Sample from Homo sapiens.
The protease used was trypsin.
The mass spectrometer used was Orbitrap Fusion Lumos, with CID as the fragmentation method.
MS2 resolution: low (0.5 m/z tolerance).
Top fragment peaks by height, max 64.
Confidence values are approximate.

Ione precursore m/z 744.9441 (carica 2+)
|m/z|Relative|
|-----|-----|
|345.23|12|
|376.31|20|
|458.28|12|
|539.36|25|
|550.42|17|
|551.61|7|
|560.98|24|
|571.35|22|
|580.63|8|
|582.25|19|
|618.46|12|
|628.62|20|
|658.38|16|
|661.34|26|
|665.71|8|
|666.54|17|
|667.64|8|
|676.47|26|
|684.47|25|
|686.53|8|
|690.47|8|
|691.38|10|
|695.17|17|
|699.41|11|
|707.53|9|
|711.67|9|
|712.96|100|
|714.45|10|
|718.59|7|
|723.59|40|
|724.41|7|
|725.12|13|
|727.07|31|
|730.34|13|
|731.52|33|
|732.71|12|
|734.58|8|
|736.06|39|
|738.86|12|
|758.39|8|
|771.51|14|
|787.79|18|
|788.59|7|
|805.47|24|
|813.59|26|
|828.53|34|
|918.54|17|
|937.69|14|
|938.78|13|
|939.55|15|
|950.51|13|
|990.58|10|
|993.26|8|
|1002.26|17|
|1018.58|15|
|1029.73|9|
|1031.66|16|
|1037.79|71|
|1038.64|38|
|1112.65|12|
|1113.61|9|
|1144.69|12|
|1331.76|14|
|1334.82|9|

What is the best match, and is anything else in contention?
(tmt)-DILIEHYK(tmt)
Confidence in the match: 0.99

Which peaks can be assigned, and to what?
[(376.31, "y1+"), (539.36, "y2+"), (676.47, "y3+"), (805.47, "y4+"), (918.54, "y5+"), (1031.66, "y6+"), (1144.69, "y7+"), (345.23, "b1+"), (458.28, "b2+"), (571.35, "b3+"), (684.47, "b4+"), (813.59, "b5+"), (950.51, "b6+"), (658.38, "y3-H2O+"), (666.54, "b4-H2O+"), (736.06, "parent-H2O++"), (667.64, "b4-H2O+ isotope")]

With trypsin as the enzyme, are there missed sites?
No site was missed.

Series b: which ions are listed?
b1, b2, b3, b4, b5 and b6.